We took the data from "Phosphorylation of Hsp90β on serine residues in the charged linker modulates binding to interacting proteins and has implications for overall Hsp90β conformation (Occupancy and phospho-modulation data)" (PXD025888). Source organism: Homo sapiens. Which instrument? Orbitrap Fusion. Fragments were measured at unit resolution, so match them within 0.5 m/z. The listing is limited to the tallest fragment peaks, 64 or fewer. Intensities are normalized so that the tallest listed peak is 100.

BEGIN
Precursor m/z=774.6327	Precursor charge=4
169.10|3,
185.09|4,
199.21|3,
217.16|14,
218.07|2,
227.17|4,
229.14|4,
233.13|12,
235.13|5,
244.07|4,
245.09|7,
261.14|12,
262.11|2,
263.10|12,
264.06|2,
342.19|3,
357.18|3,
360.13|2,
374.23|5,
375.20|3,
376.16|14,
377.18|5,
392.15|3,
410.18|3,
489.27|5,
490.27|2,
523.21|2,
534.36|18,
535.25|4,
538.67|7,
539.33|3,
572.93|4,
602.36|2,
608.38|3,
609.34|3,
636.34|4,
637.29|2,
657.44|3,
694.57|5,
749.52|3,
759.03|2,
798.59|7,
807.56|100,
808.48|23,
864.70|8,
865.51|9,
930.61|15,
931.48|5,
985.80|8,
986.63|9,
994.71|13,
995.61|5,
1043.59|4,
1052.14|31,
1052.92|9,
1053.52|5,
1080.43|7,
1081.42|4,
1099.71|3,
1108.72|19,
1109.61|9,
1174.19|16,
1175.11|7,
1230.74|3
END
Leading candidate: FDLLFIMLDQMDPEQDR[Label:13C(6)15N(4)]EISDHVLR[Label:13C(6)15N(4)] [99%]
Theoretical neutral mass: 3094.5007 Da; Mass error: +0.3 ppm; Explained intensity: 53%; Protein: DNA replication licensing factor MCM3 (MCM3, P25205); Location: 479-503; Order taken from the database: F1-D2, M7-L8, M11-D12, E14-D21, H22-L24
Annotated peaks:
m/z 185.09: y1
m/z 235.13: a2
m/z 263.10: b2
m/z 376.16: b3
m/z 377.18: b3 isotope
m/z 489.27: b4
m/z 534.36: y4
m/z 535.25: y4 isotope
m/z 636.34: b5
m/z 637.29: b5 isotope
m/z 749.52: b6
m/z 759.03: y12++
m/z 807.56: y13++
m/z 930.61: y15++
m/z 994.71: y16++
m/z 1052.14: y17++
m/z 1108.72: y18++ or b9
m/z 1174.19: y19++
m/z 1230.74: y20++